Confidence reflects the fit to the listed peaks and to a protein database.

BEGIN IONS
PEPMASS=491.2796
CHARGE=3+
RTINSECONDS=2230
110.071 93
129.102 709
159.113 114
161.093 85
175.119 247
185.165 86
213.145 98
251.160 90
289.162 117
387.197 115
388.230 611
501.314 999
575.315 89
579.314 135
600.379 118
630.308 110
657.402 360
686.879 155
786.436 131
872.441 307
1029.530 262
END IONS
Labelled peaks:
* 175.119 = y1
* 289.162 = y2
* 388.230 = y3
* 501.314 = y4
* 251.160 = y4++
* 600.379 = y5
* 657.402 = y6
* 786.436 = y7
* 1029.530 = y9
* 579.314 = y10++
* 686.879 = y12++
* 872.441 = b8
* 213.145 = b4-H2O++
* 159.113 = a2
Proposed sequence: VSKKNEEGVIVNR
Match confidence: very high
Elemental formula: C62H110N20O21; Theoretical neutral mass: 1470.8154 Da; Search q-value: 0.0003; Observed mass: 1470.817 Da; Residues the ladder does not order: S2-K3, N5-E6

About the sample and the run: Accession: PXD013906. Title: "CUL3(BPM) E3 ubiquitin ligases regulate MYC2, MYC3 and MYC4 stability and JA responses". Sample: Arabidopsis thaliana. The sample: material: seedlings; genotype: 35S:GFP-BPM6 overexpression; extract: co-immunoprecipitation. Digested with trypsin. Note that the instrument was Q Exactive.